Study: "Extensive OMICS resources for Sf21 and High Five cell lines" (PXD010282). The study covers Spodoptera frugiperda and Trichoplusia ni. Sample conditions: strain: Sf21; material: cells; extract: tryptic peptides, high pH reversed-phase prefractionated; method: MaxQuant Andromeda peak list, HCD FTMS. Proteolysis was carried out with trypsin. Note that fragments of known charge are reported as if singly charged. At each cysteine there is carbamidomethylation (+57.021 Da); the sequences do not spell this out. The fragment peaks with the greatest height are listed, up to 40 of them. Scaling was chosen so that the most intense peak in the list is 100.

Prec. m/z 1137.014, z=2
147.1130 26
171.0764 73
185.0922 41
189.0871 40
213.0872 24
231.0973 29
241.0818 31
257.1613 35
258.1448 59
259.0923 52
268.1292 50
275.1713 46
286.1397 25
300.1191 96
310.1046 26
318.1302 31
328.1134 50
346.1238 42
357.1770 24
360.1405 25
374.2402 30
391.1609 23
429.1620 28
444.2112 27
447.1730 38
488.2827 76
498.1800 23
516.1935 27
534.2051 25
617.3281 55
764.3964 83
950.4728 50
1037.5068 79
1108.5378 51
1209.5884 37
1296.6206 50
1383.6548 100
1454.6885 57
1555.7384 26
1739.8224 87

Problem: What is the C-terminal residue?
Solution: Lysine (K)

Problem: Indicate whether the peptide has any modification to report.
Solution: No, none to report.

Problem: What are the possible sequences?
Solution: STEESPSTASSTASWFENVQK (secure, 99%)

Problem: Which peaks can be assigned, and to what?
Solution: 147.1130 -> y1, 275.1713 -> y2, 374.2402 -> y3, 488.2827 -> y4, 617.3281 -> y5, 764.3964 -> y6, 950.4728 -> y7, 1037.5068 -> y8, 1108.5378 -> y9, 1209.5884 -> y10, 1296.6206 -> y11, 1383.6548 -> y12, 1454.6885 -> y13, 1555.7384 -> y14, 1739.8224 -> y16, 189.0871 -> b2, 318.1302 -> b3, 447.1730 -> b4, 534.2051 -> b5, 257.1613 -> y2-H2O, 258.1448 -> y2-NH3, 171.0764 -> b2-H2O, 300.1191 -> b3-H2O, 429.1620 -> b4-H2O, 516.1935 -> b5-H2O, 185.0922 -> internal-SP, 213.0872 -> internal-TE-H2O, 231.0973 -> internal-TE, 241.0818 -> internal-EE-H2O, 259.0923 -> internal-EE, 268.1292 -> internal-PST-H2O, 286.1397 -> internal-PST, 328.1134 -> internal-EES-H2O, 346.1238 -> internal-EES, 357.1770 -> internal-PSTA, 360.1405 -> internal-TEE, 391.1609 -> internal-FEN, 444.2112 -> internal-PSTAS

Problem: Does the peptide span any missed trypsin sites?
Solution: No.

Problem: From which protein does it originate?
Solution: Vesicle transport protein (SFRICE_034472, A0A2H1WCP2, Spodoptera frugiperda), residues 114 to 134; number of other genes with the same peptide: 1.